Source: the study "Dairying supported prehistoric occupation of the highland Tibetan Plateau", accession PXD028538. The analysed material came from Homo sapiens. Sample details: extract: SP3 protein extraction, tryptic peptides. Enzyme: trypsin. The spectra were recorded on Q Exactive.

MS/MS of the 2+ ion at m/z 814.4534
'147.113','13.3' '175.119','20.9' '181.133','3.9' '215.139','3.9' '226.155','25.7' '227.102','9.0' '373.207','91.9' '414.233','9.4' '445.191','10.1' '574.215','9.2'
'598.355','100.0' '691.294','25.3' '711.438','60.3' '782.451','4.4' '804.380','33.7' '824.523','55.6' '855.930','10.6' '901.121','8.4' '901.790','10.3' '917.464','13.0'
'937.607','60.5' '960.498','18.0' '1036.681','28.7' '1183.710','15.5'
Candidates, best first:
#1 DDITM[+15.9949]VLILPKPEK [very strong]
Modified residues: oxidation on M5; Calculated mass: 1626.8902 Da; Intensity explained: 87%; Protein match: Antithrombin-III (SERPINC1, P01008); Location: 309-322; Measured neutral mass: 1626.892 Da; Termini: one end was not made by the enzyme
Fragment ions:
147.113	y1
215.139	internal IT
226.155	internal PK
227.102	internal PE
373.207	y3
445.191	b4
574.215	b5-H2O
598.355	y5
691.294	b6
711.438	y6
782.451	p-CH4SO²⁺
804.380	b7
824.523	y7
917.464	b8
937.607	y8
1036.681	y9
1183.710	y10